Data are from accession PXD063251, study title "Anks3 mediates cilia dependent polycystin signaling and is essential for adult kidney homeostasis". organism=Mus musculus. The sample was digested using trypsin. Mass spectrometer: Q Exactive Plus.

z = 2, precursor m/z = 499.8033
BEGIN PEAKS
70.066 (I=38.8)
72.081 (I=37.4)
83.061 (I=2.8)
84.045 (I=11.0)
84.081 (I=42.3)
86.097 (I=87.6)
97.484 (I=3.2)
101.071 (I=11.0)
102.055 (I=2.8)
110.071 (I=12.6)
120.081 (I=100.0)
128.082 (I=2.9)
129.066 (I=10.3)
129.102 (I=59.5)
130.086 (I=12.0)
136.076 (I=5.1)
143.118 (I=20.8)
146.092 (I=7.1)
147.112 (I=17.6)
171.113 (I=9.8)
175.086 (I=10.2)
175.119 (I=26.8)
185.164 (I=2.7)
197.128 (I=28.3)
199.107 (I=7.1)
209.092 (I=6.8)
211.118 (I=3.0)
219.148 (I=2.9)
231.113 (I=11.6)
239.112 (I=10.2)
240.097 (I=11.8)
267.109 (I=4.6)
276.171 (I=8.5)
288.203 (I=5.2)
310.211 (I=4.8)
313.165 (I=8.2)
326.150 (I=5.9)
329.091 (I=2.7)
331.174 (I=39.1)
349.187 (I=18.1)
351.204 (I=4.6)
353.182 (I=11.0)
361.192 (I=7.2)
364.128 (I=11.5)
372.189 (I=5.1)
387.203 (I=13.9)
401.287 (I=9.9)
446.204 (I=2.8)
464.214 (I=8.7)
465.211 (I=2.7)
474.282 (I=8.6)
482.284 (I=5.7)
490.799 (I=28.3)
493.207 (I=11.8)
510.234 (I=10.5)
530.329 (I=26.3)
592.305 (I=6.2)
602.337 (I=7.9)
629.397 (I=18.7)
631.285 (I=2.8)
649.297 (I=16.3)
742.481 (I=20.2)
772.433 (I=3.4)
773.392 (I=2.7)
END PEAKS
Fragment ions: y1 +R = 175.119; y2 +L = 288.203; y3 +L = 401.287; y4 +E = 530.329; y5 +V = 629.397; y6 +L = 742.481; b2-H2O = 239.112; b2-NH3 = 240.097; b3-NH3 = 353.182; a1 = 101.071; precursor-H2O^2 = 490.799; imm V = 72.081; imm E-H2O = 84.045; imm L/I = 86.097; imm E = 102.055
Suggested sequence: QQLVELLR
Certainty: 0.99
Elemental formula: C44H79N13O13; Theoretical neutral mass: 997.5920 Da; Precursor mass error: +0.0 ppm; Explained intensity: 33%; Backbone bonds with an ion: 6 of 7; Taxon: Mus musculus; Residues the ladder does not order: none